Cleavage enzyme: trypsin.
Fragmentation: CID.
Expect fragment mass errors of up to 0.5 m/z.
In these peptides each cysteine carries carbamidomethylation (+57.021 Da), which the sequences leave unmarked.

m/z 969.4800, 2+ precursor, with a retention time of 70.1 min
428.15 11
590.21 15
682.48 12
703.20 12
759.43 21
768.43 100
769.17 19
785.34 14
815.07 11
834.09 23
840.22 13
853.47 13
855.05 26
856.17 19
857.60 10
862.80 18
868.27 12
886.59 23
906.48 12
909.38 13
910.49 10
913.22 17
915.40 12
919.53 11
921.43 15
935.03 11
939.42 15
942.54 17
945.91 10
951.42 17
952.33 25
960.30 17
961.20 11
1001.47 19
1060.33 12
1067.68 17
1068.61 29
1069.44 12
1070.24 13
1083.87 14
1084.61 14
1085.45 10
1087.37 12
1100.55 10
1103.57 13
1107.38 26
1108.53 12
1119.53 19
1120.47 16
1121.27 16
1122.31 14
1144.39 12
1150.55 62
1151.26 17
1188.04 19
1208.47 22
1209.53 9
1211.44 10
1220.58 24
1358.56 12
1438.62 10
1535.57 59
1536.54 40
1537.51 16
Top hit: LTGMPTETFEQISEAVGK (confidence 0.99)
Mods: none
Chemical formula: C84H136N20O30S
Theoretical neutral mass: 1936.9452 Da
Matched intensity: 25%
Backbone bonds with an ion: 5 of 17
Measured neutral mass: 1936.945 Da
Marked peaks:
y6+ 590.21
y7+ 703.20
y14++ 768.43
y10+ or b10+ 1107.38
y11+ 1208.47
y11+ isotope 1209.53
y13+ 1438.62
y14+ 1535.57
y14+ isotope 1536.54